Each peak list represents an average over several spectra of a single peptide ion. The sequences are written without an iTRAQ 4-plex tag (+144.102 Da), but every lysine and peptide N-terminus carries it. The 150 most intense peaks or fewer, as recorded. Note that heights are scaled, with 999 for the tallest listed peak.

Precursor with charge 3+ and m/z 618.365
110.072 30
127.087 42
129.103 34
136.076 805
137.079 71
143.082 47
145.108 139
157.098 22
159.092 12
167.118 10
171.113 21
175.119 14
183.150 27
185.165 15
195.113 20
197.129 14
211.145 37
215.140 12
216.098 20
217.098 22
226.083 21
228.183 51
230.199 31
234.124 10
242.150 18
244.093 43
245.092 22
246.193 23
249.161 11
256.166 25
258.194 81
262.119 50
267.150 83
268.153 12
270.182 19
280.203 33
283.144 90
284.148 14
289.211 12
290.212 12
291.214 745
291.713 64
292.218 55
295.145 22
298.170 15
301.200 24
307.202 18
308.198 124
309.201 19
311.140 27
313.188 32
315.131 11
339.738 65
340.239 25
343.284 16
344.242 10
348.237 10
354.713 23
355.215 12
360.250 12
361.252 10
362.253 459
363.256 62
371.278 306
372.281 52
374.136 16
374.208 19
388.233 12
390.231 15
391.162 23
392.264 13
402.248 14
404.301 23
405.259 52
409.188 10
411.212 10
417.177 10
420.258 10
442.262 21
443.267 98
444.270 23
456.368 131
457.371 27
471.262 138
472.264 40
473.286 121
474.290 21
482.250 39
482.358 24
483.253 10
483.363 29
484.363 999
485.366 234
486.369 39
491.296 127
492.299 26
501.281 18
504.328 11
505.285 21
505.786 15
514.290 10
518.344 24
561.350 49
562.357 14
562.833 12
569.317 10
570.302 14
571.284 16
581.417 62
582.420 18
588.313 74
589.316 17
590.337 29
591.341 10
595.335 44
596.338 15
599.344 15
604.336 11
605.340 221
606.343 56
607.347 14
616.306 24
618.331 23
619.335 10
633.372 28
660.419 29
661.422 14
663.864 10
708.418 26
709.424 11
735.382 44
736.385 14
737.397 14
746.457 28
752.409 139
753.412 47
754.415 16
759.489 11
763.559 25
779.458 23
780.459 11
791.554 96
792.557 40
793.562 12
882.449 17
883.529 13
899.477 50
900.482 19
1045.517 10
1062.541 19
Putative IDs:
  ILLPPLYFFNEAK (99%)
Matched intensity: 78%; Backbone bonds with an ion: 12 of 12; Residues the ladder does not order: none
Assigned peaks: 291.214 y_1 +K, 362.253 y_2 +A, 491.296 y_3 +E, 605.340 y_4 +N, 752.409 y_5 +F, 899.477 y_6 +F, 1062.541 y_7 +Y, 588.313 y_8 2+ +L, 258.194 b_1 +I, 371.278 b_2 +L, 484.363 b_3 +L, 581.417 b_4 +P, 791.554 b_6 +PL, 344.242 y_2-H2O, 473.286 y_3-H2O, 735.382 y_5-NH3, 882.449 y_6-NH3, 1045.517 y_7-NH3, 230.199 a_1, 343.284 a_2, 456.368 a_3, 763.559 a_6, 167.118 internal PP-CO, 183.150 internal LP-CO, 195.113 internal PP, 211.145 internal LP, 216.098 internal NE-CO, 226.083 internal NE-H2O, 234.124 internal FN-CO, 244.093 internal NE, 262.119 internal FN, 267.150 internal FF-CO, 283.144 internal YF-CO, 295.145 internal FF, 308.198 internal LPP, 311.140 internal YF, 315.131 internal NEA, 374.208 internal PLY, 391.162 internal FNE, 409.188 internal FFN, 471.262 internal PPLY, 618.331 internal PPLYF, 136.076 imm(Y), 145.108 tag ion, 137.079 imm(Y) 13C, 268.153 internal FF-CO 13C, 284.148 internal YF-CO 13C, 292.218 y_1 13C, 309.201 internal LPP 13C, 363.256 y_2 13C, 372.281 b_2 13C, 457.371 a_3 13C, 472.264 internal PPLY 13C, 474.290 y_3-H2O 13C, 485.366 b_3 13C, 486.369 b_3 13C2, 492.299 y_3 13C, 582.420 b_4 13C, 606.343 y_4 13C, 607.347 y_4 13C2, 619.335 internal PPLYF 13C, 736.385 y_5-NH3 13C, 737.397 y_5-NH3 13C2, 753.412 y_5 13C, 754.415 y_5 13C2, 792.557 b_6 13C, 793.562 b_6 13C2, 900.482 y_6 13C

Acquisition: The sample material stems from Plasmodium falciparum. The fragmentation method was HCD.